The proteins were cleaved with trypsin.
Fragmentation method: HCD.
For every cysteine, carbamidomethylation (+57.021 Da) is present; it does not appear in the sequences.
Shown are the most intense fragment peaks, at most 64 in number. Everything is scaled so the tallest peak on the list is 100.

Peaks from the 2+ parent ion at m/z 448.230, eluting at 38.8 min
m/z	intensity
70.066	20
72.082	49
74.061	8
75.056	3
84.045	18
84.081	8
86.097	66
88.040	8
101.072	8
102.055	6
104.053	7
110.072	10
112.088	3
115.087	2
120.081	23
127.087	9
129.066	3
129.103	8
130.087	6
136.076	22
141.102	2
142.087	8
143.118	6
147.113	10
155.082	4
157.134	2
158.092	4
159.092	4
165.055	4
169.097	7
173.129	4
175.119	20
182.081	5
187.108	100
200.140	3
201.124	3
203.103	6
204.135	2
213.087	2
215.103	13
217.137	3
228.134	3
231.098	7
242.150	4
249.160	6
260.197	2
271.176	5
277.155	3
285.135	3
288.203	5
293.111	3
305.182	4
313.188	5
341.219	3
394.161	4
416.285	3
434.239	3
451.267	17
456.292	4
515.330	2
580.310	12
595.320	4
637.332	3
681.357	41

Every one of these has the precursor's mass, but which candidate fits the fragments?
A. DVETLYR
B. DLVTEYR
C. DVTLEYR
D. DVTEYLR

DVTEYLR, labeled D.

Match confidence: secure, 99%
Peaks accounted for:
- 72.082: immonium V
- 74.061: immonium T
- 84.045: immonium E-H2O
- 86.097: immonium L/I
- 88.040: a1
- 102.055: immonium E
- 112.088: immonium R-NH3
- 136.076: immonium Y
- 158.092: y1-NH3
- 173.129: VT-CO internal
- 175.119: y1
- 187.108: a2
- 201.124: VT internal
- 203.103: TE-CO internal
- 213.087: TE-H2O internal
- 215.103: b2
- 231.098: TE internal
- 249.160: YL-CO internal
- 271.176: y2-NH3
- 277.155: YL internal
- 288.203: y2
- 293.111: EY internal
- 394.161: TEY internal
- 434.239: y3-NH3
- 451.267: y3
- 580.310: y4
- 681.357: y5